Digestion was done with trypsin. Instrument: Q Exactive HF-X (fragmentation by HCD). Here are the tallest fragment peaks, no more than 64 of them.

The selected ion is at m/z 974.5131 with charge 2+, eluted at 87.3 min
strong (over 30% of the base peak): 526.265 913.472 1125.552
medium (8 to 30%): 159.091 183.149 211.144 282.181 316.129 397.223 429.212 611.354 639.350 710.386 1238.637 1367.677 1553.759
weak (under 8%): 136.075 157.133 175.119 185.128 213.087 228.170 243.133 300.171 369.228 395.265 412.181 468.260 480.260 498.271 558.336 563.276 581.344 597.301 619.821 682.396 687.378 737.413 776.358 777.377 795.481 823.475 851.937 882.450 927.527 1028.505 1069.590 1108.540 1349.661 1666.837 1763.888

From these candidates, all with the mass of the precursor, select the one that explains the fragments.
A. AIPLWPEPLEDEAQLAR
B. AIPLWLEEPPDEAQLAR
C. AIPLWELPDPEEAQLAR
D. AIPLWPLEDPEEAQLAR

Which one? C, AIPLWELPDPEEAQLAR.

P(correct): 99%
Annotated peaks: 1125.55 -> y10, 913.47 -> y8, 526.27 -> internal PLWE, 211.14 -> internal IP, 639.35 -> internal PLWEL, 1238.64 -> y11, 183.15 -> internal IP-CO, 710.39 -> b6, 397.22 -> internal PLW, 1367.68 -> y12, 316.13 -> internal WE, 159.09 -> imm W, 429.21 -> internal LWE, 282.18 -> b3, 1553.76 -> y13, 175.12 -> y1, 558.34 -> y5, 157.13 -> a2, 1028.51 -> y9, 185.13 -> b2, 882.45 -> y15 2+, 581.34 -> b5, 619.82 -> y11 2+, 395.27 -> b4, 823.48 -> b7, 682.40 -> a6, 687.38 -> y6, 1349.66 -> y12-H2O, 563.28 -> y10 2+, 300.17 -> internal LW, 1763.89 -> y15, 243.13 -> internal EL, 213.09 -> internal PD, 777.38 -> y13 2+, 1666.84 -> y14